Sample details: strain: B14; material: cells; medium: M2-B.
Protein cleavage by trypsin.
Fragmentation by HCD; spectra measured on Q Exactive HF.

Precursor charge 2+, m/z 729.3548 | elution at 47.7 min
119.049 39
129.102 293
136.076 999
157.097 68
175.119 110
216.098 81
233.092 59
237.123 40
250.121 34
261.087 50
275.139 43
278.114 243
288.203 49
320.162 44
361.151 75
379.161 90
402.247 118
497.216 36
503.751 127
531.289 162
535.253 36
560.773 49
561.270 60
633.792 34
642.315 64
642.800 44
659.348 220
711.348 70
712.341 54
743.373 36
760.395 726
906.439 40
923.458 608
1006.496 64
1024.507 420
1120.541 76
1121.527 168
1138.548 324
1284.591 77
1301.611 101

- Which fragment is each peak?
  y1: 175.12
y2: 288.20
y3: 402.25
y4: 531.29
y5: 659.35
y6: 760.40
y7: 923.46
y8: 1024.51
y9: 1138.55
y10: 1301.61
b2: 157.10
b3: 320.16
b5: 535.25
y5-NH3: 642.32
y6-NH3: 743.37
y7-NH3: 906.44
y8-H2O: 1006.50
y8-H2O(2+): 503.75
y9-H2O: 1120.54
y9-NH3: 1121.53
y9-H2O(2+): 560.77
y9-NH3(2+): 561.27
y10-NH3: 1284.59
y10-NH3(2+): 642.80
a2: 129.10
NT internal: 216.10
YN-CO internal: 250.12
YN internal: 278.11
YNT-H2O internal: 361.15
YNT internal: 379.16
Imm-Y: 136.08

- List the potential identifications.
  GVYNTYTQENLR
Probability correct: 99%
Could also be: none in contention

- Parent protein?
  Fumarate hydratase class I (fumB, D8DVN2), residues 135 to 146.

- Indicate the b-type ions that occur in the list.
  b2, b3 and b5.

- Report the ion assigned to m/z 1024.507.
  At m/z 1024.507 the ion is y8, which denotes the last 8 residues (TYTQENLR), charge 1+.

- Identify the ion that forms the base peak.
  That's Imm-Y at m/z 136.076, in other words the immonium ion of tyrosine.